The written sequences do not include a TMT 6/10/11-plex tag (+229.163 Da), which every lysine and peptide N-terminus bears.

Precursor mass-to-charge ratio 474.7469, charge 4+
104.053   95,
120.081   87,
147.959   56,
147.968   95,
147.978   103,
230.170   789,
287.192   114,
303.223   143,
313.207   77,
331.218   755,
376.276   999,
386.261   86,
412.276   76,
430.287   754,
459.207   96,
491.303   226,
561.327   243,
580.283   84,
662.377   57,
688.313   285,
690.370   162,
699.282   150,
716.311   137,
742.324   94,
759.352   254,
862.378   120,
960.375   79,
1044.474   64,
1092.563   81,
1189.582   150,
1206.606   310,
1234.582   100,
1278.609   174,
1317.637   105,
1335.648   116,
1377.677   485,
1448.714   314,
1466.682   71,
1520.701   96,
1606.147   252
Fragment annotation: 376.276 (y1); 1092.563 (y7); 1206.606 (y8); 1335.648 (y9); 1466.682 (y10); 331.218 (b1); 430.287 (b2); 561.327 (b3); 690.370 (b4); 1520.701 (b11); 1189.582 (y8-NH3); 1317.637 (y9-H2O); 412.276 (b2-H2O); 303.223 (a1); 662.377 (a4); 104.053 (immonium M); 120.081 (immonium F); 230.170 (cleaved tag)
Match: TVMENFVAFVDK, carrying a calcium ion in place of two protons (+37.947 Da) at an undetermined site
Match confidence: 0.90
Protein match: Albumin (ALB, P02769); Protein's organism: Bos taurus; Measured neutral mass: 1894.958 Da

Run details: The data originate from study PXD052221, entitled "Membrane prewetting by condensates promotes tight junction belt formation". Organism(s): Canis lupus familiaris. Experimental condition: strain: MDCK-II. Digestion of the proteins employed trypsin. The data come from Orbitrap Fusion Lumos.